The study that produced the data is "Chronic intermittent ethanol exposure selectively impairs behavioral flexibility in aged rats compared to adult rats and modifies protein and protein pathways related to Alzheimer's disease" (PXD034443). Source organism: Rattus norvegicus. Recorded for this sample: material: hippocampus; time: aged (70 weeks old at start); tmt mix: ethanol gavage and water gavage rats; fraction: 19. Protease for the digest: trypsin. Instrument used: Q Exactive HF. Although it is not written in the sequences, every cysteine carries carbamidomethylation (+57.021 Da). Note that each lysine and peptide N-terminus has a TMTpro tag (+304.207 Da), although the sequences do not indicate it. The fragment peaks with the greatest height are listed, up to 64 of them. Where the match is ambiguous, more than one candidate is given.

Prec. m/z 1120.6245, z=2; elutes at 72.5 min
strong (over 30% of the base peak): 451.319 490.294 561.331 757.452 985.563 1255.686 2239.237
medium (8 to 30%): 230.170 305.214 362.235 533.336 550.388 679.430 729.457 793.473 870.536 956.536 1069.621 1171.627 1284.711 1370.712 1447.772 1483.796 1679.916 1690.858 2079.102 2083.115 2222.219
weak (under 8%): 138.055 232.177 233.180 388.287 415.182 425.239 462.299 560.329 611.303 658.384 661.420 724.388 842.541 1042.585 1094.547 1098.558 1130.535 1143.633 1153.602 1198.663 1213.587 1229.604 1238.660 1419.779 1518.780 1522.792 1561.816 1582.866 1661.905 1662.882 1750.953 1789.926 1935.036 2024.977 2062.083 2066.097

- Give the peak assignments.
  y1 = 451.319; y2 = 550.388; y3 = 679.430; y4 = 793.473; y5 = 956.536; y6 = 1069.621; y7 = 1198.663; y8 = 1255.686; y9 = 1370.712; y10 = 1483.796; y11 = 1582.866; y12 = 1679.916; y13 = 1750.953; b1 = 362.235; b2 = 490.294; b3 = 561.331; b4 = 658.384; b5 = 757.452; b6 = 870.536; b7 = 985.563; b8 = 1042.585; b9 = 1171.627; b10 = 1284.711; b11 = 1447.772; b12 = 1561.816; b13 = 1690.858; b14 = 1789.926; y3-H2O = 661.420; y8-NH3 = 1238.660; y12-H2O = 1661.905; y12-NH3 = 1662.882; a2 = 462.299; a3 = 533.336; a5 = 729.457; a6 = 842.541; a9 = 1143.633; a11 = 1419.779; int. IDGE = 415.182; int. PVID = 425.239; int. PVIDGE = 611.303; whole tag = 305.214

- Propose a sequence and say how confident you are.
  GQAPVIDGELYNEVK
Posterior probability: 0.99
Next best: none